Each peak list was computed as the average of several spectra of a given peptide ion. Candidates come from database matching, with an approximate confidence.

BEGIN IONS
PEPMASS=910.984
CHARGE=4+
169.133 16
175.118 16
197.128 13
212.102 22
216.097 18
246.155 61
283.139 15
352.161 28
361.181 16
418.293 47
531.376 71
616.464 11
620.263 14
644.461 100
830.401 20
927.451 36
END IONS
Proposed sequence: (itraq8)-ILIPNASVLSLSQLQC(cam)SPVSSSQPPLSGDDAR
Est. probability: 90%
Formula: C149[13C]7H262N43[15N]O53S; Explained intensity: 94%; Bonds covered: 9 of 31; From protein: Probable pterin-4-alpha-carbinolamine dehydratase, chloroplastic (ATP1, Q9LU63); Protein positions: 89-120; Species: Arabidopsis thaliana
Peak identities: PV-CO internal (169.13); y1 (175.12); PV internal (197.13); PN internal (212.10); SQ internal (216.10); y2 (246.16); PNA internal (283.14); y3 (361.18); b1 (418.29); b2 (531.38); a3 (616.46); y6 (620.26); b3 (644.46); y8 (830.40); y9 (927.45)

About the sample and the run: The specimen is from Arabidopsis thaliana. The technique used to fragment the peptides was HCD.